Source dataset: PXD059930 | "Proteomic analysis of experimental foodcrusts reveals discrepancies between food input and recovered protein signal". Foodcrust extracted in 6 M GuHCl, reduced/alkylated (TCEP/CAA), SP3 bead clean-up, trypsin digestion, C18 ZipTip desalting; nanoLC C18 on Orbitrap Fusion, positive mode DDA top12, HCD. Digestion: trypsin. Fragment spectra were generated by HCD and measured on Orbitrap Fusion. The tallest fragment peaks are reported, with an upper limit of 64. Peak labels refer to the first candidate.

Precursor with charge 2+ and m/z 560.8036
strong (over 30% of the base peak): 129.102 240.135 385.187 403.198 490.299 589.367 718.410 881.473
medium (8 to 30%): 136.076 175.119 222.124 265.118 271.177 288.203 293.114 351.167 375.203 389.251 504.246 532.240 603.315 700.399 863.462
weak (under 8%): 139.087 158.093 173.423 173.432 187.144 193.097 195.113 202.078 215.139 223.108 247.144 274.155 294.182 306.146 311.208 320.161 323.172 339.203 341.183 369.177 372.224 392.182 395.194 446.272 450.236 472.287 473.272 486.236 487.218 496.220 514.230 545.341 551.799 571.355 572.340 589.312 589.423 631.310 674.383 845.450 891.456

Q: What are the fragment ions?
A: 136.076 -> imm(Y), 158.093 -> y1-NH3, 175.119 -> y1, 187.144 -> int TL-CO, 215.139 -> int TL, 222.124 -> b2-H2O, 223.108 -> b2-NH3, 240.135 -> b2, 265.118 -> int YE-CO, 271.177 -> y2-NH3, 288.203 -> y2, 293.114 -> int YE, 372.224 -> y3-NH3, 375.203 -> a3, 385.187 -> b3-H2O, 389.251 -> y3, 392.182 -> int YEV, 403.198 -> b3, 472.287 -> y4-H2O, 473.272 -> y4-NH3, 490.299 -> y4, 504.246 -> a4, 514.230 -> b4-H2O, 532.240 -> b4, 551.799 -> prec-H2O++, 571.355 -> y5-H2O, 572.340 -> y5-NH3, 589.367 -> y5, 603.315 -> a5, 631.310 -> b5, 700.399 -> y6-H2O, 718.410 -> y6, 863.462 -> y7-H2O, 881.473 -> y7

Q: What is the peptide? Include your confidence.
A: [-17.0265]-QKYEVTTLR
Probability correct: 0.99

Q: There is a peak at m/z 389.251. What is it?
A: m/z 389.251 is due to y3, that is, the last 3 residues (TLR), charge 1+.

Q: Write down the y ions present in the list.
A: y1, y2, y3, y4, y5, y6 and y7.

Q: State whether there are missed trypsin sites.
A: Uncut after K2; total 1.

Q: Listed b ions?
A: b2, b3, b4 and b5.